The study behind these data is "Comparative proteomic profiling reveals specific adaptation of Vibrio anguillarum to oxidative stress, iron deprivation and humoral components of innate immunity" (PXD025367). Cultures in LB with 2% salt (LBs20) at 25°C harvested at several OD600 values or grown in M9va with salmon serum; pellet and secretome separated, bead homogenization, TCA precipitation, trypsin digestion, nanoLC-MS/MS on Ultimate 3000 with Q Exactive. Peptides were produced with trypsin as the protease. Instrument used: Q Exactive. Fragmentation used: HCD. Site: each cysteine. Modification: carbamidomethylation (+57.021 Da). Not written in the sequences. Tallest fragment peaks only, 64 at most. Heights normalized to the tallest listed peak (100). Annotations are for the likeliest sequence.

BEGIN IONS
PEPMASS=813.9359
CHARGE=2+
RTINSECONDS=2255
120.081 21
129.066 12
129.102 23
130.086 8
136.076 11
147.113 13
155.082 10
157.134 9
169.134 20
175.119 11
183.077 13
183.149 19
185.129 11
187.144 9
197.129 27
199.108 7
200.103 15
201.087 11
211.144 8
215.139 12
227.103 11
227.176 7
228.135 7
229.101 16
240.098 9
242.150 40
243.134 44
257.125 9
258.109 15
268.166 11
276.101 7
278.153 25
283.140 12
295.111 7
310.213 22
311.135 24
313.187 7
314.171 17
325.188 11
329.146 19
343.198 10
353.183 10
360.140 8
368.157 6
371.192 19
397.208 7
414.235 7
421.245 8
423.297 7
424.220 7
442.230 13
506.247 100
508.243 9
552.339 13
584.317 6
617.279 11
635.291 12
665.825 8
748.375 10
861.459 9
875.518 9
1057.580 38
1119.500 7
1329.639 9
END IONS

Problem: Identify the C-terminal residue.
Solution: Lysine, symbol K.

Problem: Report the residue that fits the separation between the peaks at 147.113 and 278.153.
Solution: The gap is 131.040, which matches methionine (M), residue mass 131.040.

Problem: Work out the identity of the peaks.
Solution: b2 129.07, y1-H2O 129.10, y1-NH3 130.09, y1 147.11, b3 242.15, y2 278.15, internal PVL 310.21, internal EAQ-H2O 311.14, internal ALE 314.17, internal QPV 325.19, internal EAQ 329.15, a4 343.20, b4-H2O 353.18, internal PMM 360.14, b4 371.19, a5 414.24, internal PVLL 423.30, b5-H2O 424.22, b5 442.23, y4 506.25, internal PVLLE 552.34, y10-H2O++ 584.32, y5-H2O 617.28, y5 635.29, y6 748.38, y7 861.46, y9 1057.58

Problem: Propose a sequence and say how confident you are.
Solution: GALEAQPVLLEPMMK
How sure: firm
Also possible: none

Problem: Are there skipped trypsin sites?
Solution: The peptide contains none.

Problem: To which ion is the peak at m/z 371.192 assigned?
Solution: The signal at m/z 371.192 corresponds to b4, namely the first 4 residues (GALE), charge 1+.

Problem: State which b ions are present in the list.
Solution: b2, b3, b4 and b5.

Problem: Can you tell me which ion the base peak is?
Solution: m/z: 506.247 | Ion: y4 | Description: the last 4 residues (PMMK), charge 1+